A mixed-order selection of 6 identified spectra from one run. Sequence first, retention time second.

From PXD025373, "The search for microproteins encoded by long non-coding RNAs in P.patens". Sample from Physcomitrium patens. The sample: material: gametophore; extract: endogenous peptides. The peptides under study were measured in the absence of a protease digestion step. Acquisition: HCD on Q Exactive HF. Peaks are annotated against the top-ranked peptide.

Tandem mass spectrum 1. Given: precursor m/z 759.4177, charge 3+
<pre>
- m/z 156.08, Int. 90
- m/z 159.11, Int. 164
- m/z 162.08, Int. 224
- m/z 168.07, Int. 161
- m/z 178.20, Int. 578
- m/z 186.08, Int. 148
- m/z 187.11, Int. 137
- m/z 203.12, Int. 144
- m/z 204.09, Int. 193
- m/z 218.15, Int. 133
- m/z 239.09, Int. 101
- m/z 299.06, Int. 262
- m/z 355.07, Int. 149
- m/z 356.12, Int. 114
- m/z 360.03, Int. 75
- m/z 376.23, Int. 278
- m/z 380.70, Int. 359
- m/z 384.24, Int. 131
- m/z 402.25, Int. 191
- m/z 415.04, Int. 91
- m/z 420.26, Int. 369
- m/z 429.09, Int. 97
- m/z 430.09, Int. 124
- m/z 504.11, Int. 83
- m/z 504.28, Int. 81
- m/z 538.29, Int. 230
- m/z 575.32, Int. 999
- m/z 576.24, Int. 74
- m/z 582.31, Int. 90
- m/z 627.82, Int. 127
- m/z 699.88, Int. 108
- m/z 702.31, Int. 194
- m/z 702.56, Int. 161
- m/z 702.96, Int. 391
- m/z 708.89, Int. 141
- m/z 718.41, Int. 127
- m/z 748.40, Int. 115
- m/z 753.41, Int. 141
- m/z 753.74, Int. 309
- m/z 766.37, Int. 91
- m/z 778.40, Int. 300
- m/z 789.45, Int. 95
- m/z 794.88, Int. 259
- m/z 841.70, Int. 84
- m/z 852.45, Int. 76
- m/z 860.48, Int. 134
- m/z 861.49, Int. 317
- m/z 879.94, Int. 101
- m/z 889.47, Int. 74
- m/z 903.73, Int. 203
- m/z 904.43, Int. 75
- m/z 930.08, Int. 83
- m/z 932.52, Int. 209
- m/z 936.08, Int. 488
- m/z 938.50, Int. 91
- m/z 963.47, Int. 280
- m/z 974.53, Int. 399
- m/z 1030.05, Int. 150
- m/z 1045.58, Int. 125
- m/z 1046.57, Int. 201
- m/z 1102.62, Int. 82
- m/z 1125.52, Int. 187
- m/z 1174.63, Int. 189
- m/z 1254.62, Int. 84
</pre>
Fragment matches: 159.11 = a2 | 187.11 = b2 | 218.15 = y2 | 504.28 = y5 | 699.88 = b12-H2O++ | 708.89 = b12++ | 718.41 = y7 | 748.40 = b6 | 753.41 = prec-H2O+++ | 753.74 = prec-NH3+++ | 789.45 = y8 | 860.48 = y9 | 861.49 = b7 | 932.52 = b8 | 974.53 = y10 | 1030.05 = b19++ | 1045.58 = y19++ | 1046.57 = b9 | 1102.62 = y11 | 1174.63 = b10
Sequence: SVYERILANQKNAATLQSAKA
Confidence in the match: 99%
Other contenders: n/a
Elution time: 39.7 minutes

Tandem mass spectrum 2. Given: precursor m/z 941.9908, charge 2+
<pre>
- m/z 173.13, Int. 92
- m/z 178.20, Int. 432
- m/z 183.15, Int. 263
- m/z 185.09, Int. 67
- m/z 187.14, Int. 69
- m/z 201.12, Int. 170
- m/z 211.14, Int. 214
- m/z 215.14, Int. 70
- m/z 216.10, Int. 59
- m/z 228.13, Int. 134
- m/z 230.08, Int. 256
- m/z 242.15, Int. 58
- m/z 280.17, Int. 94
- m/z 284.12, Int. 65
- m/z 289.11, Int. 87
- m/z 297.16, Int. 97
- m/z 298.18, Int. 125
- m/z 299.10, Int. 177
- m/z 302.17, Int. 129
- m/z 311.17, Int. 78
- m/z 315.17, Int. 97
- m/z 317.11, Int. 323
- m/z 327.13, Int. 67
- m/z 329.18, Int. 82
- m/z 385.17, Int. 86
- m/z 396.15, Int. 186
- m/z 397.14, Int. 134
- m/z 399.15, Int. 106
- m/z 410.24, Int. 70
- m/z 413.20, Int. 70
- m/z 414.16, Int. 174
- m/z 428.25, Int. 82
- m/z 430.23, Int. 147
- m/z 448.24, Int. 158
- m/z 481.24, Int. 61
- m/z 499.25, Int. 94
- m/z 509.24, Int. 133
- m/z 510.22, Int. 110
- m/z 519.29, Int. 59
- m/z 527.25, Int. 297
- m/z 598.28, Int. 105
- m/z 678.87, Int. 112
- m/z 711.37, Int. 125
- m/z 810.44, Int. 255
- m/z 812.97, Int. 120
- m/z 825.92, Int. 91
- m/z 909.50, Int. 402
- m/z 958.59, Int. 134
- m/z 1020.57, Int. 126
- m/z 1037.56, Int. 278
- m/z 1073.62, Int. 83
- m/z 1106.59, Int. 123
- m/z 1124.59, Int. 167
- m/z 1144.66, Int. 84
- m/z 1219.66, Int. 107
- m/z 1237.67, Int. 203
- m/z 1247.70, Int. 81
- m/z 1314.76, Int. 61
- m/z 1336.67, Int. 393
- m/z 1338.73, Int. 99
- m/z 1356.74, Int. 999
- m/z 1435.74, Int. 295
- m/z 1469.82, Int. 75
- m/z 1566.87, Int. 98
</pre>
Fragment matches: 173.13 = internal SL-CO | 183.15 = internal PL-CO | 185.09 = internal SP | 201.12 = internal SL | 211.14 = internal PL | 215.14 = y2-H2O | 216.10 = internal QS | 228.13 = internal VQ | 230.08 = b2 | 280.17 = internal SPL-H2O | 284.12 = internal PDA | 289.11 = a3 | 298.18 = internal SPL | 299.10 = b3-H2O | 302.17 = y3-H2O | 311.17 = internal QSL-H2O | 315.17 = internal DAK | 317.11 = b3 | 329.18 = internal QSL | 396.15 = b4-H2O | 397.14 = b4-NH3 | 399.15 = internal PDAD | 414.16 = b4 | 428.25 = internal DAKL | 430.23 = y4-H2O | 448.24 = y4 | 499.25 = a5 | 509.24 = b5-H2O | 510.22 = b5-NH3 | 527.25 = b5 | 598.28 = internal PDADAK | 678.87 = y13++ | 825.92 = b16++ | 958.59 = y9 | 1073.62 = y10 | 1144.66 = y11 | 1336.67 = b13 | 1338.73 = y13-H2O | 1356.74 = y13 | 1435.74 = b14 | 1469.82 = y14 | 1566.87 = y15
Sequence: DNSPLPDADAKLVVQSLT
Confidence in the match: 99%
Other contenders: n/a
Elution time: 65.3 minutes

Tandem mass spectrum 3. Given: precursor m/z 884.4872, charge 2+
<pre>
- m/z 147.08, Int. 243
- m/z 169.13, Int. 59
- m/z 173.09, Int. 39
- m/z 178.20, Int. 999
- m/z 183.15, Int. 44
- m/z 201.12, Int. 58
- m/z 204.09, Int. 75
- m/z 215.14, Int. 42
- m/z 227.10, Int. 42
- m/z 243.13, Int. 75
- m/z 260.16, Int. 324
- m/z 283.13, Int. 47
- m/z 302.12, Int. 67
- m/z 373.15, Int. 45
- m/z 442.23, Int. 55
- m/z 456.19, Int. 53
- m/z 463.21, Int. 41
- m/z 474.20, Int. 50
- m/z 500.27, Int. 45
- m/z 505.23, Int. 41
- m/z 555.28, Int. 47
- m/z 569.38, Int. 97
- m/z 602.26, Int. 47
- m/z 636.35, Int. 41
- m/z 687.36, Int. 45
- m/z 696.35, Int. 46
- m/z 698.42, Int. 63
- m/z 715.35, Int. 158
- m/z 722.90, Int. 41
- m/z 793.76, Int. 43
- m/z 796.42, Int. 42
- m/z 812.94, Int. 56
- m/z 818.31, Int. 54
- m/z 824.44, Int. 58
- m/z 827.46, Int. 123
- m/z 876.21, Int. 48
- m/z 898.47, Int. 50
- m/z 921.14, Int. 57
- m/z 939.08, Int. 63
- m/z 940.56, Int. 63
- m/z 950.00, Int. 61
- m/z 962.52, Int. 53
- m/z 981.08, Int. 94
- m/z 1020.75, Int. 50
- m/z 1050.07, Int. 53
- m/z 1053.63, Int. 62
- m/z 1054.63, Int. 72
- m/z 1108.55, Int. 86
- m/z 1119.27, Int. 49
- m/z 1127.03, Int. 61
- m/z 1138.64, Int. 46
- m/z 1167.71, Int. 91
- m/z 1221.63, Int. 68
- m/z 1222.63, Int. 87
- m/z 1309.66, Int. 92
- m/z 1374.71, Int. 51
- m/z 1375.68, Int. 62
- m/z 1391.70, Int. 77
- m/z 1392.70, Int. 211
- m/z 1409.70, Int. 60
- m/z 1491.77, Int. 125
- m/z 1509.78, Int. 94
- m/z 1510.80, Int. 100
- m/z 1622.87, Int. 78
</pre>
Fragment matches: 302.12 = b2 | 373.15 = b3 | 456.19 = b4-H2O | 474.20 = b4 | 569.38 = y5 | 602.26 = b5 | 698.42 = y6 | 715.35 = b6 | 827.46 = y7 | 940.56 = y8 | 1053.63 = y9 | 1054.63 = y9 13C | 1392.70 = b12-NH3
Sequence: [Acetyl]-MQATQLLLEEPIRLA
Confidence in the match: 99%
Other contenders: n/a
Elution time: 69.5 minutes

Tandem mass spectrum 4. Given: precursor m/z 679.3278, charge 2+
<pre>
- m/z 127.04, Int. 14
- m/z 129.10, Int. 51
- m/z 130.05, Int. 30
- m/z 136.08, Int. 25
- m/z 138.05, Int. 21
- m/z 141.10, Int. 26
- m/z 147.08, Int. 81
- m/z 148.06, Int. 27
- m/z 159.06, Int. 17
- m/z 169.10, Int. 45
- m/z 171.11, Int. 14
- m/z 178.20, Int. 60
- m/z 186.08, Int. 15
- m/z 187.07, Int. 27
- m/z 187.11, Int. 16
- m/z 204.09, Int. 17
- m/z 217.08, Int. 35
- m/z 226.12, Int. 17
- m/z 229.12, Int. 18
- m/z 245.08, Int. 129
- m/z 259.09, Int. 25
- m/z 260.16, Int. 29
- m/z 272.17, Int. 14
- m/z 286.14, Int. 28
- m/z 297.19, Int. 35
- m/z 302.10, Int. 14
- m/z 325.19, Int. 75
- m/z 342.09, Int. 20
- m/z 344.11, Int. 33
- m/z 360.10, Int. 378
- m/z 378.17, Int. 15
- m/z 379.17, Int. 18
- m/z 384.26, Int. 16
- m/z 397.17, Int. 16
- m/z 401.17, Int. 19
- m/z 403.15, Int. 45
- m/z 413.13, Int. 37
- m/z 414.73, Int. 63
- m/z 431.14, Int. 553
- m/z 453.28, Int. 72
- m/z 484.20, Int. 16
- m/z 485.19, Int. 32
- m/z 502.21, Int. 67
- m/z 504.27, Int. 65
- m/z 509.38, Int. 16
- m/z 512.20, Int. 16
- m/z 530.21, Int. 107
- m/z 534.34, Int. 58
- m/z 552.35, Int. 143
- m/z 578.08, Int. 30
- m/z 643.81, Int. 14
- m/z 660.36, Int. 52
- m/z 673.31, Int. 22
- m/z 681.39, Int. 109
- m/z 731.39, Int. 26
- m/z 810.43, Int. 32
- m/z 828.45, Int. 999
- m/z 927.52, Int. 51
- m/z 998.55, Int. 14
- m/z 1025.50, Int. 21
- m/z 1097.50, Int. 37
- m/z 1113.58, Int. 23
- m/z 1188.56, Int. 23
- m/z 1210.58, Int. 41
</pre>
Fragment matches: 130.05 = y1-H2O | 141.10 = internal PA-CO | 148.06 = y1 | 169.10 = internal PA | 171.11 = internal AV | 187.07 = internal DA | 217.08 = a2 | 226.12 = internal PAG | 229.12 = internal VE | 245.08 = b2 | 259.09 = y2-H2O | 286.14 = internal DAV | 325.19 = internal VPAG | 342.09 = b3-H2O | 360.10 = b3 | 384.26 = internal GVKV | 403.15 = a4 | 413.13 = b4-H2O | 414.73 = y8++ | 431.14 = b4 | 453.28 = internal PAGVK | 502.21 = a5 | 504.27 = y4 | 512.20 = b5-H2O | 530.21 = b5 | 552.35 = internal PAGVKV | 660.36 = y6 | 731.39 = y7 | 810.43 = y8-H2O | 828.45 = y8 | 927.52 = y9 | 998.55 = y10 | 1113.58 = y11
Sequence: DEDAVPAGVKVEE
Confidence in the match: 99%
Other contenders: n/a
Elution time: 31.2 minutes

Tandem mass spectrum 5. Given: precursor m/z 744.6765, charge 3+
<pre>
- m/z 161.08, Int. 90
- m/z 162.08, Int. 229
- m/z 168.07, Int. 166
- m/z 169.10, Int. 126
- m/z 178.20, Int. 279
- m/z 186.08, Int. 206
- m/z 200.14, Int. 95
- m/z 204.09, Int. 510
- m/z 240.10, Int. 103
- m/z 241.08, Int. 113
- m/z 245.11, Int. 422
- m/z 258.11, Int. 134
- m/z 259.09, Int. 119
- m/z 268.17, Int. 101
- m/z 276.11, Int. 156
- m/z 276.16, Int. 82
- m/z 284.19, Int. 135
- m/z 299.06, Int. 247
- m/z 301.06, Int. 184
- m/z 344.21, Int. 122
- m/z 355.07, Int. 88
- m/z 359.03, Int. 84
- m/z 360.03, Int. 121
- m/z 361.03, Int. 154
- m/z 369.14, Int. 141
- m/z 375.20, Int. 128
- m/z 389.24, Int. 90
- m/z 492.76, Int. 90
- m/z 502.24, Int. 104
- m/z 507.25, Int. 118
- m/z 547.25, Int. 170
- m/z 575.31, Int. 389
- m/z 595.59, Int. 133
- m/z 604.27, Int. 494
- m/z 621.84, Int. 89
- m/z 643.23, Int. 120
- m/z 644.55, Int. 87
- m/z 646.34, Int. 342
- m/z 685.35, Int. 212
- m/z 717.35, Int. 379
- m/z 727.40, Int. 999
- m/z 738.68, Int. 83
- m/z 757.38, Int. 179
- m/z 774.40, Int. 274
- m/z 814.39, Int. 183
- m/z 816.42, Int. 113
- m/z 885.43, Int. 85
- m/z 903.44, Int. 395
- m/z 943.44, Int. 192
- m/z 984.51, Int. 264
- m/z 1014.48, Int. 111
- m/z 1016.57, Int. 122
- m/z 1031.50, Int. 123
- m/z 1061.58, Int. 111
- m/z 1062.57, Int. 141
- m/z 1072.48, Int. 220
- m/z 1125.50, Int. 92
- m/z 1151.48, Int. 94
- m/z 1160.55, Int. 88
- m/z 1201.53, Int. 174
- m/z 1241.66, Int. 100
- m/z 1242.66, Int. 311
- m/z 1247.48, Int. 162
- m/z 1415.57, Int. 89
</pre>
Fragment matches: 200.14 = b2 | 240.10 = internal AGE-H2O | 258.11 = internal AGE | 276.16 = y2 | 389.24 = y3 | 507.25 = y9-H2O++ | 575.31 = y5 | 646.34 = y6 | 685.35 = b6 | 757.38 = y7-NH3 | 774.40 = y7 | 814.39 = b7 | 885.43 = y8-H2O | 903.44 = y8 | 943.44 = b8 | 1014.48 = y9-NH3 | 1031.50 = y9 | 1072.48 = b9 | 1160.55 = y10 | 1201.53 = b10
Sequence: AKEEQVEEEEQEQAGEIEK
Confidence in the match: 99%
Other contenders: n/a
Further peaks fit a co-eluting peptide: GNSPGNSGGSESSEPAVIGGDARE [z=3] - 375.20 = y3 | 547.25 = y5 | 604.27 = y6 | 717.35 = y7 | 816.42 = y8 | 984.51 = y10 | 1247.48 = b14 | 1415.57 = b16
Elution time: 24.8 minutes

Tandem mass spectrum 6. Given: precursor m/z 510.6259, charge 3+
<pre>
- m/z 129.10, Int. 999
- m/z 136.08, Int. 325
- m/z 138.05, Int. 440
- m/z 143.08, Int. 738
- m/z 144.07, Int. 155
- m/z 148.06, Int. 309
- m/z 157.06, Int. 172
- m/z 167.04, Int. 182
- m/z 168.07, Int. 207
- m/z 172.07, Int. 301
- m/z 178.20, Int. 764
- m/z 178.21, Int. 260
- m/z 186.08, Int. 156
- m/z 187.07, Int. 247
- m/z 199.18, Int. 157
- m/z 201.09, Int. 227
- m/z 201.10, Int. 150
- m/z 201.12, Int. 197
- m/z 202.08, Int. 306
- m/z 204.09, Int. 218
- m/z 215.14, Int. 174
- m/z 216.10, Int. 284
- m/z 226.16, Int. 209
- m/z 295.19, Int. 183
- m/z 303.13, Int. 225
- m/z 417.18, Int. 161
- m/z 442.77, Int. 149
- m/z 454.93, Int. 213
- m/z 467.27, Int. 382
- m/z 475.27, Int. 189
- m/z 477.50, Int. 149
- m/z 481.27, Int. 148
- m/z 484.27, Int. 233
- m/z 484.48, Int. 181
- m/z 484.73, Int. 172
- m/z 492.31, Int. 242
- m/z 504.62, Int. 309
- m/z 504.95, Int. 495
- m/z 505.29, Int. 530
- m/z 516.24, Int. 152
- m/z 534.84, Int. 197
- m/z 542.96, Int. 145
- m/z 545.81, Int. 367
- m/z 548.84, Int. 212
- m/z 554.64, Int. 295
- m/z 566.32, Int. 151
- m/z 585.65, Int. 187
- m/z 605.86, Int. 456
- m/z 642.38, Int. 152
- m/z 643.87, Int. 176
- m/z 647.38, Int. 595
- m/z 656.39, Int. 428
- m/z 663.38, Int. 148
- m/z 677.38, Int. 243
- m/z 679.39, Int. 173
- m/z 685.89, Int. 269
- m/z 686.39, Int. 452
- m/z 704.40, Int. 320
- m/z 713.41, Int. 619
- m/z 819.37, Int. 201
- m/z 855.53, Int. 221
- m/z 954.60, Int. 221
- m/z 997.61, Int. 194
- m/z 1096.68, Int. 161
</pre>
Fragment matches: 143.08 = b2 | 201.10 = y2-H2O | 202.08 = y2-NH3 | 303.13 = y3-NH3 | 417.18 = y4-NH3 | 442.77 = b9++ | 504.62 = prec-H2O+++ | 504.95 = prec-NH3+++ | 505.29 = prec-NH3+++ 13C | 516.24 = y5-NH3 | 548.84 = b11++ | 605.86 = b12++ | 647.38 = b13-H2O++ | 656.39 = b13++ | 685.89 = y13-NH3++ | 704.40 = b14-H2O++ | 713.41 = b14++ | 997.61 = b10 | 1096.68 = b11
Sequence: AAGESKKVLIVNTNS-[Amidated]
Confidence in the match: 99%
Other contenders: n/a
Elution time: 18.1 minutes